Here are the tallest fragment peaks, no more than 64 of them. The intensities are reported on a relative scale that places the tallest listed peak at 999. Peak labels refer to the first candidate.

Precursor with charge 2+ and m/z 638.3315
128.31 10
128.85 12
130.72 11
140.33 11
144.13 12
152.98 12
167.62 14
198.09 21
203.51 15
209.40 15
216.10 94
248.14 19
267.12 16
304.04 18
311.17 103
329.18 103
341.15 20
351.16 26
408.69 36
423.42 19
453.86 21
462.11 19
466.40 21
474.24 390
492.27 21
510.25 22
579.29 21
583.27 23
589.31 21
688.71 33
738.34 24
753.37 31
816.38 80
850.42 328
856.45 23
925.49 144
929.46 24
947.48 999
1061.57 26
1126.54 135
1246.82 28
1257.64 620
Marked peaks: 583.27 -> y5; 753.37 -> y7 +GL; 850.42 -> y8 +P; 947.48 -> y9 +P; 216.10 -> b2 +QS; 329.18 -> b3 +L; 929.46 -> y9-H2O; 198.09 -> b2-H2O; 311.17 -> b3-H2O; 1126.54 -> b11-H2O
Likeliest peptide: QSLPPGLSVQDL with a sodium ion in place of a proton (+21.982 Da) (unlocalised) - tentative, 40% / none of these - tentative, 60%

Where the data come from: Species sampled: Arabidopsis thaliana. Recorded for this sample: strain: Col-0; extract: anti-YFP co-immunoprecipitate. Proteolysis: trypsin. The data come from Q Exactive. These are deconvoluted peaks, so an ion of higher charge, the precursor included, can appear at its 1+ m/z.